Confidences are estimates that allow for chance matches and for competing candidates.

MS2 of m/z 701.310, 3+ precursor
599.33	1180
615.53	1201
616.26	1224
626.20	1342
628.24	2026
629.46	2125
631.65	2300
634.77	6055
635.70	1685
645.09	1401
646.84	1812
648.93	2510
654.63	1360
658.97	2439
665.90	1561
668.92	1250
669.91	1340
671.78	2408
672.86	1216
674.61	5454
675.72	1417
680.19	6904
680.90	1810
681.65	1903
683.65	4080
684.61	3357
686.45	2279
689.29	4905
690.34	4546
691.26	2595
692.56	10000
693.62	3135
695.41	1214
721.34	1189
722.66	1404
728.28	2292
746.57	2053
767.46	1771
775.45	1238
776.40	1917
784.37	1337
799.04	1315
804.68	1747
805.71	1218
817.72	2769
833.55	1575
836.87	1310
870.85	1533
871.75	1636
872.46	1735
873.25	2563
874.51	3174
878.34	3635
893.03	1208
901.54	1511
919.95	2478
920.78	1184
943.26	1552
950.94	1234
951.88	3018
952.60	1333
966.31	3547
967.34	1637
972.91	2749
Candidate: SIM[Oxidation]FGHDYFNGADYHGVR
How sure: 99%
Not ruled out: nothing close
Molecular formula: C94H128N26O28S | Bond coverage: 5 of 17 | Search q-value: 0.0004
Annotation:
b6: 689.29
y6: 746.57
y14++ or b7: 804.68
y8: 874.51
y15++: 878.34
y16++: 951.88

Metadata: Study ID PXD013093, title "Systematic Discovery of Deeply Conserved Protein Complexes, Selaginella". Sample origin: Selaginella moellendorffii. Sample details: run type: fraction series; material: green tissue; extract: native protein extract, size exclusion chromatography; fraction: SEC fraction 06. The peptides come from proteins digested with trypsin. Instrument used: Orbitrap Fusion Lumos. Fragment masses are of low resolution, good to about 0.5 m/z.